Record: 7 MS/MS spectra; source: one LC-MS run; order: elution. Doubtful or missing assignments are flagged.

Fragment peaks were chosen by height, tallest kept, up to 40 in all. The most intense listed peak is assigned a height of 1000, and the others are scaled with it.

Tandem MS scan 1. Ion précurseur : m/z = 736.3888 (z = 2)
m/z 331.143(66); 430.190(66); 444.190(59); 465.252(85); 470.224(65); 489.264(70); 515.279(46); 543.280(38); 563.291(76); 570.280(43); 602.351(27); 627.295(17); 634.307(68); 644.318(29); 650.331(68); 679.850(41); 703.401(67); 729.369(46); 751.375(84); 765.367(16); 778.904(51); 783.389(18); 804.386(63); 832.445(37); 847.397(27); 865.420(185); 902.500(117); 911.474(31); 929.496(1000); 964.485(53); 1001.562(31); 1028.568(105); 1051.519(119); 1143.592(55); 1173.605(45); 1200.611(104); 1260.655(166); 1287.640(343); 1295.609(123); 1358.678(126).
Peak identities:
| m/z | ion |
|---|---|
| 489.264 | y4 |
| 602.351 | y5 +I |
| 703.401 | y6 +T |
| 832.445 | y7 +E |
| 929.496 | y8 +P |
| 465.252 | y8^2 |
| 1028.568 | y9 +V |
| 1143.592 | y10 +D |
| 1200.611 | y11 +G |
| 1287.640 | y12 +S |
| 644.318 | y12^2 |
| 1358.678 | y13 +A |
| 679.850 | y13^2 |
| 543.280 | b6 |
| 911.474 | y8-18 |
| 563.291 | y10-18^2 |
| 751.375 | b8-18 |
| 515.279 | a6 |
| 570.280 | internal PETIE |
Putative IDs:
* IASGDVPETIEGK(fo)K (more likely than not, 80%)

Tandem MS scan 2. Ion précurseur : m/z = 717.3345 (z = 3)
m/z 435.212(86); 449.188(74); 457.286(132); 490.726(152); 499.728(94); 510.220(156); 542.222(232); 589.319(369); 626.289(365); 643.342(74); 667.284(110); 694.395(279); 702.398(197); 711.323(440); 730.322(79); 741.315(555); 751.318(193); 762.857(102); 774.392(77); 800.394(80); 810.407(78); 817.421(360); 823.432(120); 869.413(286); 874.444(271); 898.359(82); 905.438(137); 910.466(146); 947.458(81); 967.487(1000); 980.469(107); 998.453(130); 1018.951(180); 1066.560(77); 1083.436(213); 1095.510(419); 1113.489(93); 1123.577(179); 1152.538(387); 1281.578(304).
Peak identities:
| m/z | ion |
|---|---|
| 626.289 | y5 |
| 741.315 | y6 +D |
| 869.413 | y7 +K |
| 435.212 | y7^2 |
| 998.453 | y8 +E |
| 499.728 | y8^2 |
| 667.284 | y10^2 +YD(cam) |
| 589.319 | b5 |
| 702.398 | b6 +L |
| 817.421 | b7 +D |
| 980.469 | b8 +Y |
| 1152.538 | b9 +D(cam) |
| 1281.578 | b10 +E |
| 762.857 | b12^2 +KD |
| 490.726 | y8-18^2 |
| 800.394 | b7-17 |
| 711.323 | prec-18^3 |
Putative IDs:
* RIGFDLDYD(cam)EKDSSYNR (more likely than not, 70%)

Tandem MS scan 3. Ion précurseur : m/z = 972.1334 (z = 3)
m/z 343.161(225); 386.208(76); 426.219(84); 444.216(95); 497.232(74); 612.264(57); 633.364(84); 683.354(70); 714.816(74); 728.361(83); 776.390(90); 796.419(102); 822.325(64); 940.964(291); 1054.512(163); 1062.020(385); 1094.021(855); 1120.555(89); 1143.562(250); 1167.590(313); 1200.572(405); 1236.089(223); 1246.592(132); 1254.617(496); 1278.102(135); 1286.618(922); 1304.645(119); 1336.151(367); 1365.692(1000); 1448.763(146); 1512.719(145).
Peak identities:
| m/z | ion |
|---|---|
| 633.364 | y6 |
| 796.419 | y7 +Y |
| 1054.512 | y9 +EE |
| 1167.590 | y10 +L |
| 1365.692 | y12 +PT |
| 683.354 | y12^2 |
| 1512.719 | y13 +M(ox) |
| 1094.021 | y21^2 |
| 1143.562 | y22^2 +V |
| 1200.572 | y23^2 +N |
| 1236.089 | y24^2 +A |
| 1286.618 | y25^2 +T |
| 1336.151 | y26^2 +V |
| 343.161 | b3 +NEV |
| 444.216 | b4 +T |
| 728.361 | b7 +ANV |
| 1062.020 | y21-64^2 |
| 1254.617 | y25-64^2 |
| 1278.102 | y25-17^2 |
| 497.232 | b5-18 |
| 612.264 | b6-17 |
Putative IDs:
* NEVTANVGGGSSSNKM(ox)PTLEEYGTNLTK (highly likely, 90%)
Molecular formula: C120H196N34O48S; Monoisotopic mass: 2913.3662 Da; Cleavages seen: 12 of 27; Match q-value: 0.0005

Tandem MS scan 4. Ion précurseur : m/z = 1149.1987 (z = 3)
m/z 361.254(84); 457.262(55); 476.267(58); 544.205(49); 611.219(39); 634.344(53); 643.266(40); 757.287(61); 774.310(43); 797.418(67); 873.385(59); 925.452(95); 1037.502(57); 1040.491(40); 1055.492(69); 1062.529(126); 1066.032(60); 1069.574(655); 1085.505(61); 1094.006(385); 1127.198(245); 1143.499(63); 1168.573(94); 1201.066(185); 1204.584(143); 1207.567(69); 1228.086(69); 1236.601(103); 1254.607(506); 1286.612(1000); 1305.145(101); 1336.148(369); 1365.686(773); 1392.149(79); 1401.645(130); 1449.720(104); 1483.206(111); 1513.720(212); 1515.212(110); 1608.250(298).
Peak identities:
| m/z | ion |
|---|---|
| 476.267 | y4 |
| 634.344 | y6 +GT |
| 797.418 | y7 +Y |
| 1055.492 | y9 +EE |
| 1168.573 | y10 +L |
| 1513.720 | y13 +M(ox)PT |
| 1037.502 | y19^2 |
| 1201.066 | y23^2 |
| 1236.601 | y24^2 +A |
| 1515.212 | y29^2 |
| 1608.250 | y31^2 +GE |
| 774.310 | b7 |
| 873.385 | b8 +V |
| 1449.720 | y13-64 |
| 1085.505 | y21-18^2 |
| 1204.584 | y24-64^2 |
| 1228.086 | y24-17^2 |
| 1392.149 | y27-18^2 |
| 1483.206 | y29-64^2 |
| 757.287 | b7-17 |
Putative IDs:
* MVGENNEVTANVGGGSSSNKM(ox)PTLEEYGTN(deam)LTK (highly likely, 85%)
Molecular formula: C141H229N39O57S2; Monoisotopic mass: 3444.5661 Da; Cleavages seen: 13 of 32; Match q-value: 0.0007

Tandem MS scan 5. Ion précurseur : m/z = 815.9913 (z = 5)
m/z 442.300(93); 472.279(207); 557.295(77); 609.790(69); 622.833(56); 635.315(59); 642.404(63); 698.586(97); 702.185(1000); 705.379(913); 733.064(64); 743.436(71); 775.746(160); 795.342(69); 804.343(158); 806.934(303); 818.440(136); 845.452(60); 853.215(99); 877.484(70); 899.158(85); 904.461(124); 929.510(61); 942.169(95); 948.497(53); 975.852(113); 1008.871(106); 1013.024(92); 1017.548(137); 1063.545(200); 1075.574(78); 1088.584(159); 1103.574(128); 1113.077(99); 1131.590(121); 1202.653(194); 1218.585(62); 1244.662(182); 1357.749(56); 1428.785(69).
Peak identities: nothing assigned
Putative IDs: no peptide assigned

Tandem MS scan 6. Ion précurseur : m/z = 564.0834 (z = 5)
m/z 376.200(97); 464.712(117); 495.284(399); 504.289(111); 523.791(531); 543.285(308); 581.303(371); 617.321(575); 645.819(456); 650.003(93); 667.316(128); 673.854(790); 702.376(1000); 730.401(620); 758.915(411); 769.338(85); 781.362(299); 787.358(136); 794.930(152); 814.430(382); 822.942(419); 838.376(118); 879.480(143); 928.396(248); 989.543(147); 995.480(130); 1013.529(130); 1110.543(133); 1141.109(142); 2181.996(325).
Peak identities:
| m/z | ion |
|---|---|
| 504.289 | y4 |
| 989.543 | y8 |
| 495.284 | y8^2 |
| 523.791 | y9^2 +G |
| 581.303 | y10^2 +D |
| 645.819 | y11^2 +E |
| 702.376 | y12^2 +L |
| 758.915 | y13^2 +I |
| 822.942 | y14^2 +Q |
| 879.480 | y15^2 +L |
| 667.316 | b6 |
| 781.362 | b7 +N |
| 928.396 | b8 +M(ox) |
| 814.430 | y14-17^2 |
Putative IDs:
* AHPDVFNM(ox)MLQILEDGRLTDSK(cam)GR (about even, 60%)
* AHPDVFNMM(ox)LQILEDGRLTDSK(cam)GR (less likely, 5%)
Same sequence; the site is what is uncertain.

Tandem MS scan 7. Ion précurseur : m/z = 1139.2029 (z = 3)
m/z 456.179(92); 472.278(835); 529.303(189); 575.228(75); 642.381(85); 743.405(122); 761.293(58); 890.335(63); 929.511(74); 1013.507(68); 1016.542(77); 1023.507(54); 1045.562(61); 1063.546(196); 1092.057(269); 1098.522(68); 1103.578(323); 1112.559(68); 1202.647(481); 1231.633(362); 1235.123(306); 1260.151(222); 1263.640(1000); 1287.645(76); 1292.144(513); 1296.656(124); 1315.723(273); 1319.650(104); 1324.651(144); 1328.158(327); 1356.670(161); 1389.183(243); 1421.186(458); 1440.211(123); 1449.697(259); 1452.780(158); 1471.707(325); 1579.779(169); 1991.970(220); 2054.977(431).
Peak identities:
| m/z | ion |
|---|---|
| 472.278 | y4 |
| 642.381 | y6 +GI |
| 929.511 | y8 +WT |
| 1016.542 | y9 +S |
| 1103.578 | y10 +S |
| 1202.647 | y11 +V |
| 1315.723 | y12 +I |
| 1452.780 | y13 +H |
| 1063.546 | y19^2 |
| 1235.123 | y22^2 +PM(ox)V |
| 1263.640 | y23^2 +G |
| 1328.158 | y24^2 +E |
| 1421.186 | y26^2 +GE |
| 1471.707 | y27^2 +T |
| 575.228 | b5 |
| 761.293 | b7 +GE |
| 890.335 | b8 +E |
| 1231.633 | y23-64^2 |
| 1319.650 | y24-17^2 |
| 1389.183 | y26-64^2 |
| 456.179 | b4-18 |
Putative IDs:
* (cam)-AESETGEEGPM(ox)VTESDIQHIVSSWTGIPVEK (less likely, 15%)
* AESE(cam)TGEEGPM(ox)VTESDIQHIVSSWTGIPVEK (less likely, 10%)
* AE(cam)SETGEEGPM(ox)VTESDIQHIVSSWTGIPVEK (less likely, 10%)
Same sequence; the site is what is uncertain.

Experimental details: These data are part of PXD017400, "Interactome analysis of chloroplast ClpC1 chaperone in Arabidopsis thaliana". Sample: Arabidopsis thaliana. In vivo substrate trapping of the chloroplast chaperone CLPC1 in Arabidopsis thaliana. Rosette leaf extracts from plants expressing STREPII-tagged CLPC1 wild type or a Walker B trap mutant were affinity purified and analysed by gel-slice LC-MS/MS to find enriched interactors. Strep-Tactin XT affinity purification, SDS-PAGE, 6 gel slices per lane, in-gel trypsin digestion, nanoLC C18 100 min gradient, Q Exactive data-dependent MS/MS. Cleavage enzyme: trypsin. Instrument used: Q Exactive.